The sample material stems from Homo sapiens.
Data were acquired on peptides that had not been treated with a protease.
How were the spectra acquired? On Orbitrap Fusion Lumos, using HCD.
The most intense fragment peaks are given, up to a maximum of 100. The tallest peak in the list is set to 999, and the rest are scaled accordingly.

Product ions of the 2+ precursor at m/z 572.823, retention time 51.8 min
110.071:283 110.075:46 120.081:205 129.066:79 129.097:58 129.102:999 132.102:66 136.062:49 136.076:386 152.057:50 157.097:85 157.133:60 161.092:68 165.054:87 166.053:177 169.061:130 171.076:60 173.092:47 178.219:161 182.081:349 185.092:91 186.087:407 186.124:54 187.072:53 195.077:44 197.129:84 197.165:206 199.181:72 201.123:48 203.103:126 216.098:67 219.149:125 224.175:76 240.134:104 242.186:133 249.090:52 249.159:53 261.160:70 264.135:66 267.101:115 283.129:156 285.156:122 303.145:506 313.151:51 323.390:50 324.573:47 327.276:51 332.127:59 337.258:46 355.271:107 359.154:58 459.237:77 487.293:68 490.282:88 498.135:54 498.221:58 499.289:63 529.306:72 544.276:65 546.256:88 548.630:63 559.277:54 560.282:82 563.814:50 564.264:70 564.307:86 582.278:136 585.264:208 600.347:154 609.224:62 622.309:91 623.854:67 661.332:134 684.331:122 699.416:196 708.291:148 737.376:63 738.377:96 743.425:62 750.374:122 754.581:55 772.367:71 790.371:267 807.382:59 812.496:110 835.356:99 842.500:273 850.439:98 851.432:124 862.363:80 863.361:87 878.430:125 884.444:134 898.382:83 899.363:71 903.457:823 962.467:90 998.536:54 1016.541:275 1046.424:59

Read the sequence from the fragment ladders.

From precursor m/z 572.823 and charge 2+, the neutral mass comes to 1143.631 Da.

The y ions, taken from the C-terminus, build up from water plus a proton (19.018):
y2 303.145: +284.127 = perhaps F + H (order unknown)
y(n) 459.237: +156.092 = perhaps R, or G + V (order unknown)
y(n) 560.282: +101.045 = T
y(n) 661.332: +101.050 = T
y(n) 790.371: +129.039 = E
y(n) 903.457: +113.086 = L/I
y(n) 1016.541: +113.084 = L/I
Going from the last y ion to the whole peptide (MH+): 128.10 = K

Series: b; read from: N-terminus; start: a proton (1.007):
b2 242.186: +241.179 = perhaps K + L/I (order unknown)
b3 355.271: +113.085 = L/I
b(n) 743.425: +388.154 = a gap, left open
b(n) 842.500: +99.075 = V
From the end of the b ladder to the whole peptide (MH+, less water): 284.13 = perhaps F + H (order unknown)

The complement of y 459.237 lies 57.02 from b 743.425: G

Combined: KLLETTGV<284.127>. These steps give only the mass of each gap. L is written for L/I.

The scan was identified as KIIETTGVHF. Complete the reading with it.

284.127: HF, 284.127 by calculation
Total: 1143.629 Da calculated, 1143.631 Da from the precursor.

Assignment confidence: 0.99
Marked peaks:
* 110.071 = H immonium
* 120.081 = F immonium
* 224.175 = b2-H2O
* 242.186 = b2
* 303.145 = y2
* 327.276 = a3
* 337.258 = b3-H2O
* 355.271 = b3
* 459.237 = y4
* 490.282 = b9(2+)
* 560.282 = y5
* 563.814 = precursor-H2O(2+)
* 564.307 = precursor-NH3(2+)
* 661.332 = y6
* 743.425 = b7
* 772.367 = y7-H2O
* 790.371 = y7
* 842.500 = b8
* 903.457 = y8
* 998.536 = y9-H2O
* 1016.541 = y9